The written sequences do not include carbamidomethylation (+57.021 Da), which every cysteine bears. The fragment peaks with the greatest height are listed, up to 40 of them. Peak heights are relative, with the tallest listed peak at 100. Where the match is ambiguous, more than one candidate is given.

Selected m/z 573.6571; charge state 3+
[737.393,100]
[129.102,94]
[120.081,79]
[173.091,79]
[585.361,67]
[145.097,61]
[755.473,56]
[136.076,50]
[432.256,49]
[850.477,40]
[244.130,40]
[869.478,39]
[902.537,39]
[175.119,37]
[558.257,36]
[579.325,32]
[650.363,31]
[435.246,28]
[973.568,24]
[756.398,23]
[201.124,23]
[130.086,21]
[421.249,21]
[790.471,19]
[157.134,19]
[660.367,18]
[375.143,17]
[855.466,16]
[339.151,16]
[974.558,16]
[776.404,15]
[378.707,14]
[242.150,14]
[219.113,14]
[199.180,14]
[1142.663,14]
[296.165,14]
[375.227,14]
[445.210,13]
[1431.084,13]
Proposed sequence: KRDLNELLSAFSAVR
Reliability: 0.99
Molecular formula: C75H127N23O23
Monoisotopic mass: 1717.9475 Da
Intensity explained: 37%
Bond coverage: 8 of 14
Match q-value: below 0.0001
Protein match: Pyrroline-5-carboxylate reductase (BATR1942_04140, A0ABN3ZAI9)
Location: 142-156
Neutral mass: 1717.949 Da
Residues the ladder does not order: K1-D3, L4-E6, S12-V14
Identified fragments:
120.081: imm. F
175.119: y1
378.707: b6(2+)
432.256: y4
435.246: b7(2+)
579.325: y5
650.363: y6
660.367: y12(2+)
737.393: y7
756.398: b6
850.477: y8
869.478: b7

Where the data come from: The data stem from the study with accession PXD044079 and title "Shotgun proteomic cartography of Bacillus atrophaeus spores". Sample origin: Bacillus atrophaeus ATCC 9372. Conditions of this sample: strain: ATCC 9372; material: spores; extract: SDS-PAGE single band, trypsin digest. Proteins were subjected to digestion with trypsin. For these measurements the instrument was Q Exactive HF.